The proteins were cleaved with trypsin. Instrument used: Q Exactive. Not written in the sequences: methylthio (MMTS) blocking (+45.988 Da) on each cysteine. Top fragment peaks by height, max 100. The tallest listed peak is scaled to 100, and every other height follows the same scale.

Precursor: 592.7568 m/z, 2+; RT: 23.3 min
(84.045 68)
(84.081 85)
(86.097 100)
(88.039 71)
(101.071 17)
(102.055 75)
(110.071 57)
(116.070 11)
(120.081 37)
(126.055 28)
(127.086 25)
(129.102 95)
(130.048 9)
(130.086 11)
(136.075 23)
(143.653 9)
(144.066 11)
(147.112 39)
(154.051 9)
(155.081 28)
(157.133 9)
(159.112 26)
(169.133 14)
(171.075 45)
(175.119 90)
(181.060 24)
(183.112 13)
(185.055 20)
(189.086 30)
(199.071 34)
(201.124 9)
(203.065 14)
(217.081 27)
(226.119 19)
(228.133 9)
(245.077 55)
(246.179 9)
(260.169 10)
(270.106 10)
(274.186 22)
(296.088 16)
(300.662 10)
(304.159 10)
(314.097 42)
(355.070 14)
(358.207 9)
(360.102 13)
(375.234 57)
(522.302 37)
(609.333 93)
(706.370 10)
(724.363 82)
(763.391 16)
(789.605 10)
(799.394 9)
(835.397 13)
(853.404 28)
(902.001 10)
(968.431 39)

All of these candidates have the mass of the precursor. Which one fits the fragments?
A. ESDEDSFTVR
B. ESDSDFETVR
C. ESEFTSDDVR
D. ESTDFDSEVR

ESDEDSFTVR, choice A.

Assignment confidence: 99%
Fragment assignments:
  175.12 y1
  274.19 y2
  375.23 y3
  522.30 y4
  609.33 y5
  724.36 y6
  853.40 y7
  968.43 y8
  217.08 b2
  358.21 y3-NH3
  835.40 y7-H2O
  199.07 b2-H2O
  314.10 b3-H2O
  102.06 a1
  189.09 a2
  360.10 internal DED
  84.05 immonium E-H2O
  88.04 immonium D
  120.08 immonium F